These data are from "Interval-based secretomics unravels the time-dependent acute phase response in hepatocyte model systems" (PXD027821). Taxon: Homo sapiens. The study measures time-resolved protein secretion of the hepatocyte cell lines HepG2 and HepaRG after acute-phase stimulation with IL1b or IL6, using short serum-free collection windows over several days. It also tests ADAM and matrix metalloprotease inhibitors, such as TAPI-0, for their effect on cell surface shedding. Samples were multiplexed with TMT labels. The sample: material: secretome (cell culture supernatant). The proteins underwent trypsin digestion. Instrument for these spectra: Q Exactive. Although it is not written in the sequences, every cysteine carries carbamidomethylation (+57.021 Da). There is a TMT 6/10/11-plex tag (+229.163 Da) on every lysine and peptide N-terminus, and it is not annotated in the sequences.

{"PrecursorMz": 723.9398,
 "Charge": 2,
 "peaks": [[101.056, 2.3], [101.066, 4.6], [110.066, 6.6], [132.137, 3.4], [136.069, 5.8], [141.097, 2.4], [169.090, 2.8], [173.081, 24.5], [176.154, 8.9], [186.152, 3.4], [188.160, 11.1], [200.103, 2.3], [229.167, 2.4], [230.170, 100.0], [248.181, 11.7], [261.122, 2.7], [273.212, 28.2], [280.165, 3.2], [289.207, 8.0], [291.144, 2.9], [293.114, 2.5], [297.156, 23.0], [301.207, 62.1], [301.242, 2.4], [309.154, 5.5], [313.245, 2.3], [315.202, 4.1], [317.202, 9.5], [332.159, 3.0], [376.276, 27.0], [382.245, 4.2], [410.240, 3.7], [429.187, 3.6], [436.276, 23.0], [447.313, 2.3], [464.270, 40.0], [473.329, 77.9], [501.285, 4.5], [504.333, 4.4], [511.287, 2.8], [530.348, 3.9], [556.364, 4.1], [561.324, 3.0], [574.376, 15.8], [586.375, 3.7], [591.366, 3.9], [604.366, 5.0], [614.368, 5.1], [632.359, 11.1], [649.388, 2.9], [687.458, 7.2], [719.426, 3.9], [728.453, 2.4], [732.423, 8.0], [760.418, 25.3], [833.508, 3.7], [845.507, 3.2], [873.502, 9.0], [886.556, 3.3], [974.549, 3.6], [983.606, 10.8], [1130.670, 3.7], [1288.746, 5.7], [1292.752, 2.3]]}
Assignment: AYPAQITPK
Certainty: secure, 99%
Chemical formula: C62[13C]8H113N13[15N]2O17; Calculated mass: 1445.8648 Da; Precursor error: +0.2 ppm; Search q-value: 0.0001; Neutral mass: 1445.865 Da
Ion assignments:
200.103 → internal-AQ
230.170 → whole tag
261.122 → internal-YP
273.212 → a1
297.156 → internal-PAQ
301.207 → b1
332.159 → internal-YPA
376.276 → y1
410.240 → internal-PAQI
436.276 → a2
464.270 → b2
473.329 → y2
511.287 → internal-PAQIT
556.364 → y3-H2O
561.324 → b3
574.376 → y3
604.366 → a4
632.359 → b4
687.458 → y4
732.423 → a5
760.418 → b5
845.507 → a6
873.502 → b6
886.556 → y6
974.549 → b7
983.606 → y7